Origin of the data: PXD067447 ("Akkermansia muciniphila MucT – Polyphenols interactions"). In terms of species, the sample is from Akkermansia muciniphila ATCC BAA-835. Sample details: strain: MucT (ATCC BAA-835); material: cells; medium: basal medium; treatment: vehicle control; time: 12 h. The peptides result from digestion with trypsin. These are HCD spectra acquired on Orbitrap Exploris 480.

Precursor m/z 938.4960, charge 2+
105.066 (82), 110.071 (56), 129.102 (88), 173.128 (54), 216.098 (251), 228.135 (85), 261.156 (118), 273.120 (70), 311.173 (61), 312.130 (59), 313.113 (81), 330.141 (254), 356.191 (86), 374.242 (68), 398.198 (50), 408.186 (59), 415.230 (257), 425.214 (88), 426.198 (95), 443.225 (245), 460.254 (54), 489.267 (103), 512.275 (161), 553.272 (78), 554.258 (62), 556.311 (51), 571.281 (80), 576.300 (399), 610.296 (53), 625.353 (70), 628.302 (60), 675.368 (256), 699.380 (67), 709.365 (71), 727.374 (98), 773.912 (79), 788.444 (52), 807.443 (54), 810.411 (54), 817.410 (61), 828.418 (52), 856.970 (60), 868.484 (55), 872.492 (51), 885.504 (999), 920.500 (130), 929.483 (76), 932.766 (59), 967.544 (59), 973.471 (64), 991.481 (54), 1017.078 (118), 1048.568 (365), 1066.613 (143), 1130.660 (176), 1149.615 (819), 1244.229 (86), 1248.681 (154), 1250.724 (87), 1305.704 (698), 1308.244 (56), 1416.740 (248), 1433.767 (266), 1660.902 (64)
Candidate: SQGGIQGVTYPIVSDINK
ID confidence: confident, 99%
Mods: none
Species: Akkermansia muciniphila
Neutral mass: 1874.977 Da
Order not fixed by the main ion series: S1-Q2, N17-K18
Fragment assignments: 129.102 [y1-H2O], 216.098 [b2], 228.135 [internal IN], 261.156 [y2], 273.120 [b3], 312.130 [b4-H2O], 313.113 [b4-NH3], 330.141 [b4], 356.191 [internal QGGI], 374.242 [y3], 415.230 [a5], 425.214 [b5-H2O], 426.198 [b5-NH3], 443.225 [b5], 489.267 [y4], 512.275 [internal PIVSD], 553.272 [b6-H2O], 554.258 [b6-NH3], 571.281 [b6], 576.300 [y5], 610.296 [b7-H2O], 625.353 [internal PIVSDI], 628.302 [b7], 675.368 [y6], 699.380 [a8], 709.365 [b8-H2O], 727.374 [b8], 788.444 [y7], 810.411 [b9-H2O], 828.418 [b9], 868.484 [y8-NH3], 885.504 [y8], 929.483 [parent-H2O++], 973.471 [b10-H2O], 991.481 [b10], 1048.568 [y9], 1149.615 [y10], 1248.681 [y11], 1305.704 [y12], 1416.740 [y13-NH3], 1433.767 [y13], 1660.902 [y16]